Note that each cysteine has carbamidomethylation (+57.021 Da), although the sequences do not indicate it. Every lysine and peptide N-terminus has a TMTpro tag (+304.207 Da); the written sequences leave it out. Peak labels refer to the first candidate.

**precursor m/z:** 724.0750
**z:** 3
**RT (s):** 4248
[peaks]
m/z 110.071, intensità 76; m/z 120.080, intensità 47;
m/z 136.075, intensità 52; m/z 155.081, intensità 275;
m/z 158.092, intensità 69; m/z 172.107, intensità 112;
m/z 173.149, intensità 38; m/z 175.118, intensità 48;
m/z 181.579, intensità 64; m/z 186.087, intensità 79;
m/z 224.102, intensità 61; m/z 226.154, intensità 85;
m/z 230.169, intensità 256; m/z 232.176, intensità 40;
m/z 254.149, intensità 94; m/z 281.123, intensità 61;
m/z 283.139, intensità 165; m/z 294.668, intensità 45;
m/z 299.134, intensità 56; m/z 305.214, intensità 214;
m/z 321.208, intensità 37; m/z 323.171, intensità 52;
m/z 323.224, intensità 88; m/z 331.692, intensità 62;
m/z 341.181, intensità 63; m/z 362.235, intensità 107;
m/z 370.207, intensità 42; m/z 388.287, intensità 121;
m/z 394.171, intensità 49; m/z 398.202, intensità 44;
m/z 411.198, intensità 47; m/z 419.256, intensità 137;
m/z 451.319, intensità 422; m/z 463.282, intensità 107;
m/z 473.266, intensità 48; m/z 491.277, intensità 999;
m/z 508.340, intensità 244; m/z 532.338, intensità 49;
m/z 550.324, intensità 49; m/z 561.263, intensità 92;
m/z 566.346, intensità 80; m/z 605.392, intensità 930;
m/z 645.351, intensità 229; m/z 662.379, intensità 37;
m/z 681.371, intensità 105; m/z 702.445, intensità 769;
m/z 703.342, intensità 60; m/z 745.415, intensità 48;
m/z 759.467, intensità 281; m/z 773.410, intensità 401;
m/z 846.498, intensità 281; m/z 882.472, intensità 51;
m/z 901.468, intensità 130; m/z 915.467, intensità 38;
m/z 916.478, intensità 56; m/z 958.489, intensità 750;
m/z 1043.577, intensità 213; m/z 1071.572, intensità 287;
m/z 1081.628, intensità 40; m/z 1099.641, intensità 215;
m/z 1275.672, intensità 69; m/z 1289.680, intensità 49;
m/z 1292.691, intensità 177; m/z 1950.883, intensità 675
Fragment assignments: 155.081 -> internal PG, 158.092 -> internal GQ-CO, 186.087 -> internal GQ, 254.149 -> internal PGV, 283.139 -> internal PGQ, 305.214 -> intact tag, 341.181 -> internal PGVS, 362.235 -> b1, 398.202 -> internal PGVSG, 411.198 -> internal PGQQ, 451.319 -> y1, 463.282 -> a2, 473.266 -> b2-H2O, 491.277 -> b2, 508.340 -> y2, 550.324 -> y9²⁺, 605.392 -> y3, 645.351 -> b4, 702.445 -> y4, 745.415 -> a5, 759.467 -> y5, 773.410 -> b5, 846.498 -> y6, 901.468 -> b6, 958.489 -> b7, 1043.577 -> a8, 1071.572 -> b8, 1081.628 -> y9-H2O, 1099.641 -> y9
Match: GEPGQQGLPGVSGPPGK
Certainty: 99%
Chemical formula: C83[13C]14H158N22[15N]4O29
Intensity explained: 71%
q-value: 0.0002
Protein match: Collagen alpha-2(IX) chain (Col9a2, Q07643)
Location: 351-367
Protein's organism: Mus musculus
Precursor neutral mass: 2169.203 Da

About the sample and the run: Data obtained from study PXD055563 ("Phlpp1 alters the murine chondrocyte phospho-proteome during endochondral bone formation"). The sample material stems from Mus musculus. Recorded for this sample: material: chondrocytes; extract: total protein (unenriched); fraction: 04. Proteins were cut into peptides with trypsin. What were the spectra measured on? Orbitrap Fusion Lumos.